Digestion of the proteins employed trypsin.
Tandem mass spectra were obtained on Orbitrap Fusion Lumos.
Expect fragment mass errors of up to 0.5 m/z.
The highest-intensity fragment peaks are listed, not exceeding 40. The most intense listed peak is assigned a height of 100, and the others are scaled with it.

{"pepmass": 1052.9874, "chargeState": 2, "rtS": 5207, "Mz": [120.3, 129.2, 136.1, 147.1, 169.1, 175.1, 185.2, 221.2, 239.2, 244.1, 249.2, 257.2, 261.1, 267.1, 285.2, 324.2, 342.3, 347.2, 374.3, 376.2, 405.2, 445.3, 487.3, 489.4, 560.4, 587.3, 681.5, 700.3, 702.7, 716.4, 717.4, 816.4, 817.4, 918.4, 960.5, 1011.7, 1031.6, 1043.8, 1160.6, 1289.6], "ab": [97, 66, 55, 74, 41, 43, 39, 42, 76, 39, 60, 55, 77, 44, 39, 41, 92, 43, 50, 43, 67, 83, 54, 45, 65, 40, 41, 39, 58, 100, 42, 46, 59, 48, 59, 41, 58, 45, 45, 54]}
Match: [Acetyl]-ELGFNNVEEAEDGVDALNK
Match confidence: probable, 85%
Mods: acetylation on the N-terminus | Explained intensity: 58% | Cleavages seen: 13 of 18 | Order not fixed by the main ion series: E1-L2, N5-V7, E11-D12, G13-V14
Fragment matches:
  716.4 y_7
  120.3 imm(F)
  342.3 b_3
  445.3 y_4
  261.1 y_2
  147.1 y_1
  129.2 y_1-H2O
  560.4 y_5
  960.5 y_9
  1031.6 y_10
  257.2 a_2
  1289.6 y_12
  374.3 y_3
  816.4 b_7
  489.4 b_4
  1043.8 precursor-H2O++
  1160.6 y_11
  267.1 b_2-H2O
  324.2 b_3-H2O
  700.3 b_6-NH3
  285.2 b_2